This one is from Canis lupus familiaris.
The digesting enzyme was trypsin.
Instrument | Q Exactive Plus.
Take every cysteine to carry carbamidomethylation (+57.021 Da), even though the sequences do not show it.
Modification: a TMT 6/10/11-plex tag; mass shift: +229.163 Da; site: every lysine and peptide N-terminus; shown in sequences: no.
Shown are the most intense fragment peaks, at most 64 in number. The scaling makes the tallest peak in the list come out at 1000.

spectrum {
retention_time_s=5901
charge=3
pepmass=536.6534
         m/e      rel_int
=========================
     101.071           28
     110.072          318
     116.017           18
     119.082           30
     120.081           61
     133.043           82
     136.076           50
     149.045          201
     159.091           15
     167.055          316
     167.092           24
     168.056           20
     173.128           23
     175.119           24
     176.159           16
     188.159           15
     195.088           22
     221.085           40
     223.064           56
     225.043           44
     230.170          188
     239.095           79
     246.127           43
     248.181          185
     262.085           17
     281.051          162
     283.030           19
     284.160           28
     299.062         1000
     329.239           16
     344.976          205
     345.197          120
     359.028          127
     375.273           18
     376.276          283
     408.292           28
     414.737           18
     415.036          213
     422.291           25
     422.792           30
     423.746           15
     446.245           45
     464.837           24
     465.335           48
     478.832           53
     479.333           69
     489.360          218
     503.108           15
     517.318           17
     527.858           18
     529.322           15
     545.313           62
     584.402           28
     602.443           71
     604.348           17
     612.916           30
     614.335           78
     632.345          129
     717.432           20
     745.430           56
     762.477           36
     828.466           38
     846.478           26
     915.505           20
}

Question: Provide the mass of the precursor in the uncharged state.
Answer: 1606.938 Da; that is (m/z − 1.00728) times 3.

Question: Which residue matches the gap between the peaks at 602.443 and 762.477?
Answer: Difference 160.034, in line with cysteine (C) with carbamidomethylation (residue mass 160.031).

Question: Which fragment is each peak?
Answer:
* 376.28 = y1+ +K
* 489.36 = y2+ +I
* 602.44 = y3+ +L
* 762.48 = y4+ +C
* 345.20 = b1+ +D
* 446.25 = b2+ +T
* 545.31 = b3+ +V
* 632.35 = b4+ +S
* 745.43 = b5+ +I
* 846.48 = b6+ +T
* 614.34 = b4-H2O+
* 828.47 = b6-H2O+
* 517.32 = a3+
* 604.35 = a4+
* 717.43 = a5+
* 133.04 = C(cam) immonium
* 230.17 = whole tag

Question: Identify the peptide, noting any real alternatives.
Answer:
  DTVSITCLIK (99%)

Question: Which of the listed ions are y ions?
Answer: y1, y2, y3 and y4.

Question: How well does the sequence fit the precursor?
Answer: Calculated m/z 536.6529 implies an error of +0.9 ppm.

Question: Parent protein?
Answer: Ig-like domain-containing protein (A0A8P0SMI7), residues 363 to 372; number of other genes with the same peptide: 4.